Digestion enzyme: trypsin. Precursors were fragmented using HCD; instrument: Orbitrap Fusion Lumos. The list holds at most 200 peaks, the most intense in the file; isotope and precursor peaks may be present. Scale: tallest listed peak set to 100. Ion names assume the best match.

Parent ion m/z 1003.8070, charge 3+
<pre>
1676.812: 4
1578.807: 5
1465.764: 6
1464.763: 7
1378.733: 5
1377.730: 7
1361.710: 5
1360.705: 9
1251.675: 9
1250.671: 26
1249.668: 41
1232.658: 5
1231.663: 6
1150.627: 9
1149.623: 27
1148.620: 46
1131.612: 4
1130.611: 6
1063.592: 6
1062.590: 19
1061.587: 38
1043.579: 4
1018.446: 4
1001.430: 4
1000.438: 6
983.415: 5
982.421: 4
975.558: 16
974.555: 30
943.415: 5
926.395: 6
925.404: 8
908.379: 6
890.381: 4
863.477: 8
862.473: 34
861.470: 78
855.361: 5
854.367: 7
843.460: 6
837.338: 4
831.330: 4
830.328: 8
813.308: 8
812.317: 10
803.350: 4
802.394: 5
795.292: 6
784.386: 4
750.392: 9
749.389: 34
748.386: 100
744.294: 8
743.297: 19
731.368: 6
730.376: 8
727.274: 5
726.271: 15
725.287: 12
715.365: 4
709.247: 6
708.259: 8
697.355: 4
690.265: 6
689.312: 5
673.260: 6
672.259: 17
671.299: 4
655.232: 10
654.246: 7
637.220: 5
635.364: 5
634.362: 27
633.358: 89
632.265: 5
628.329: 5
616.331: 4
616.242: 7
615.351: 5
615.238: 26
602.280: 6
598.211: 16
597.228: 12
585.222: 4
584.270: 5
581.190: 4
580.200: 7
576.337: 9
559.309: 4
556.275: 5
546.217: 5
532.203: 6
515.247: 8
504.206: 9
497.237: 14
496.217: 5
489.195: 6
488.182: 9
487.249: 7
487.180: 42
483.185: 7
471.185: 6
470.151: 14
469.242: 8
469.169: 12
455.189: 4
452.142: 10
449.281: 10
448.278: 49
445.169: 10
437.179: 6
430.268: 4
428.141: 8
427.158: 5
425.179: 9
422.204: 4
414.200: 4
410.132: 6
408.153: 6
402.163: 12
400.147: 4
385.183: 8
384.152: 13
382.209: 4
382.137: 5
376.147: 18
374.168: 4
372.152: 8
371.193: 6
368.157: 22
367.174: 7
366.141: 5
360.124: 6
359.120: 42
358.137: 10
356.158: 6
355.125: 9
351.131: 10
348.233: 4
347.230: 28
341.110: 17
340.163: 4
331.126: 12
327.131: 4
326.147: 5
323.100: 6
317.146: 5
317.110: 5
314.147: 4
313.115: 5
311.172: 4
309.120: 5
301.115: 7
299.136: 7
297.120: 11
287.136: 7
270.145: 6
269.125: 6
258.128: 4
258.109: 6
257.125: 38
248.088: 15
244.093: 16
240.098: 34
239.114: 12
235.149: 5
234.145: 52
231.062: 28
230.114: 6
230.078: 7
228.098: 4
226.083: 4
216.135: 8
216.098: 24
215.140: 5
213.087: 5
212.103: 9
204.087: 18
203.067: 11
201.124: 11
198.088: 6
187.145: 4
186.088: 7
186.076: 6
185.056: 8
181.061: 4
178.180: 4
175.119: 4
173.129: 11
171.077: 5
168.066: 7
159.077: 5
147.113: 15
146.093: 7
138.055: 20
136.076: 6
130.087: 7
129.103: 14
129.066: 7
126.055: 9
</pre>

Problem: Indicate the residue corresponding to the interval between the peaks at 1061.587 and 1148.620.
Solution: The gap comes to 87.033. The residue that fits is serine (S), residue mass 87.032.

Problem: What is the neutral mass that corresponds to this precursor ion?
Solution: Subtract 1.00728 from the m/z and multiply the result by 3: 3008.399 Da.

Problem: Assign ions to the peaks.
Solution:
* 129.066 = int GA
* 129.103 = y_1-H2O+
* 130.087 = y_1-NH3+
* 147.113 = y_1+
* 159.077 = int AS
* 173.129 = int SL-CO
* 186.088 = int QG
* 187.145 = int TL-CO
* 198.088 = int SQ-H2O
* 201.124 = int SL
* 203.067 = a_2+
* 212.103 = int QT-H2O
* 215.140 = int TL
* 216.098 = int SQ
* 216.135 = y_2-H2O+
* 230.078 = int DN
* 230.114 = int QT
* 231.062 = b_2+
* 234.145 = y_2+
* 235.149 = y_2+ isotope
* 244.093 = int DQ
* 257.125 = int QQ
* 258.128 = int QQ isotope
* 269.125 = int GQT-H2O
* 287.136 = int GQT
* 299.136 = int TSQ-H2O
* 301.115 = int DGQ
* 314.147 = int QQG
* 317.110 = int DNS
* 317.146 = int TSQ
* 331.126 = a_3+
* 341.110 = b_3-H2O+
* 347.230 = y_3+
* 348.233 = y_3+ isotope
* 358.137 = int QDN
* 359.120 = b_3+
* 360.124 = b_3+ isotope
* 372.152 = int DQQ
* 374.168 = int GTSQ
* 385.183 = int QQQ
* 402.163 = int DGQT
* 414.200 = int IDGQ
* 430.268 = y_4-H2O+
* 445.169 = int SQDN
* 448.278 = y_4+
* 449.281 = y_4+ isotope
* 469.169 = b_4-H2O+
* 470.151 = b_4-NH3+
* 487.180 = b_4+
* 488.182 = b_4+ isotope
* 559.309 = y_5-NH3+
* 576.337 = y_5+
* 597.228 = b_5-H2O+
* 598.211 = b_5-NH3+
* 615.238 = b_5+
* 615.351 = y_6-H2O+
* 616.242 = b_5+ isotope
* 616.331 = y_6-NH3+
* 633.358 = y_6+
* 634.362 = y_6+ isotope
* 635.364 = y_6+ 2nd isotope
* 654.246 = b_6-H2O+
* 655.232 = b_6-NH3+
* 672.259 = b_6+
* 673.260 = b_6+ isotope
* 725.287 = b_7-H2O+
* 726.271 = b_7-NH3+
* 727.274 = b_7-NH3+ isotope
* 730.376 = y_7-H2O+
* 743.297 = b_7+
* 744.294 = b_7+ isotope
* 748.386 = y_7+
* 749.389 = y_7+ isotope
* 750.392 = y_7+ 2nd isotope
* 812.317 = b_8-H2O+
* 813.308 = b_8-NH3+
* 830.328 = b_8+
* 831.330 = b_8+ isotope
* 843.460 = y_8-H2O+
* 861.470 = y_8+
* 862.473 = y_8+ isotope
* 863.477 = y_8+ 2nd isotope
* 925.404 = b_9-H2O+
* 926.395 = b_9-NH3+
* 943.415 = b_9+
* 974.555 = y_9+
* 975.558 = y_9+ isotope
* 982.421 = b_10-H2O+
* 983.415 = b_10-NH3+
* 1000.438 = b_10+
* 1043.579 = y_10-H2O+
* 1061.587 = y_10+
* 1062.590 = y_10+ isotope
* 1063.592 = y_10+ 2nd isotope
* 1130.611 = y_11-H2O+
* 1131.612 = y_11-H2O+ isotope
* 1148.620 = y_11+
* 1149.623 = y_11+ isotope
* 1150.627 = y_11+ 2nd isotope
* 1231.663 = y_12-H2O+
* 1232.658 = y_12-H2O+ isotope
* 1249.668 = y_12+
* 1250.671 = y_12+ isotope
* 1251.675 = y_12+ 2nd isotope
* 1360.705 = y_13-NH3+
* 1361.710 = y_13-NH3+ isotope
* 1377.730 = y_13+
* 1378.733 = y_13+ isotope
* 1464.763 = y_14+
* 1465.764 = y_14+ isotope
* 1578.807 = y_15+
* 1676.812 = y_16-NH3+

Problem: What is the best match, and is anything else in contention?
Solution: DDQQQGASLGTSQDNSQTSSLIDGQTLSK
Certainty: secure